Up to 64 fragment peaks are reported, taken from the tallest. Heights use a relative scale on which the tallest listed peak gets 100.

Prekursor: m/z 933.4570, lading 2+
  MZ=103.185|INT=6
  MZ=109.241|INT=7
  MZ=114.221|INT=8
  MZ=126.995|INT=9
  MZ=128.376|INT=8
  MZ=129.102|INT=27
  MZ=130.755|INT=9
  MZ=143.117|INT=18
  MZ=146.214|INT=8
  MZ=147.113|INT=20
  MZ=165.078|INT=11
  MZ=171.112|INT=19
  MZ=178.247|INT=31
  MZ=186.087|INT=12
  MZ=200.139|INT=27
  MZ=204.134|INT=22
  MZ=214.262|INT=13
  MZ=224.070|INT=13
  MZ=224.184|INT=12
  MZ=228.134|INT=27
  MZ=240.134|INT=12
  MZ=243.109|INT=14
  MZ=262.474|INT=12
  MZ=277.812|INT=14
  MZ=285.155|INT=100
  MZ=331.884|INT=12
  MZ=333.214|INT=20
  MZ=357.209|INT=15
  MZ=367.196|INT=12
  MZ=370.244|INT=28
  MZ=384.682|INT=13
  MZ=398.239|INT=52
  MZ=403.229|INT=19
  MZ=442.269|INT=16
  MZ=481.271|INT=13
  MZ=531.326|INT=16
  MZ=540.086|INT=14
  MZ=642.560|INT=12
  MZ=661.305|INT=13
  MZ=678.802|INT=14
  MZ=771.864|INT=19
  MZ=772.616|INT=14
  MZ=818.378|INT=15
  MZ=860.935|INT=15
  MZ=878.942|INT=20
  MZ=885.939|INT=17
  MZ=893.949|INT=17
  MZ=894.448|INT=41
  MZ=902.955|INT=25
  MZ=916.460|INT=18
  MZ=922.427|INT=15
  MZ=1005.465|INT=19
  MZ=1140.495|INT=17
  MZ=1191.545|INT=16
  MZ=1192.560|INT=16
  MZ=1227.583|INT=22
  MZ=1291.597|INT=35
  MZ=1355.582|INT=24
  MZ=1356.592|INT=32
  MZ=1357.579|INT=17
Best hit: GINLLTNAM[Oxidation]DEM[Oxidation]KAQGK
Confidence: very high, 99%
Theoretical neutral mass: 1864.9023 Da
Backbone bonds with an ion: 10 of 16
Species: Prevotella intermedia
Neutral mass: 1864.899 Da
Explained peaks: 147.113 (y1) | 204.134 (y2) | 403.229 (y4) | 531.326 (y5) | 922.427 (y8) | 1140.495 (y10) | 1355.582 (y12) | 171.112 (b2) | 285.155 (b3) | 398.239 (b4) | 129.102 (y1-H2O) | 1005.465 (y9-CH4SO) | 1291.597 (y12-CH4SO) | 143.117 (a2) | 370.244 (a4) | 442.269 (internal NLLT) | 1356.592 (y12 13C)

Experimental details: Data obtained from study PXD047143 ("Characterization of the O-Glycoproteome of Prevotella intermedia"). The sample was sourced from Prevotella intermedia ATCC 25611 = DSM 20706. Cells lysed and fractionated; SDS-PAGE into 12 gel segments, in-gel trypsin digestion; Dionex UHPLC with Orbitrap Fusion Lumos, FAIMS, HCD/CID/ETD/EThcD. Sample details: strain: ATCC 25611. Enzymatic digestion was performed using trypsin. Source instrument: Orbitrap Fusion Lumos.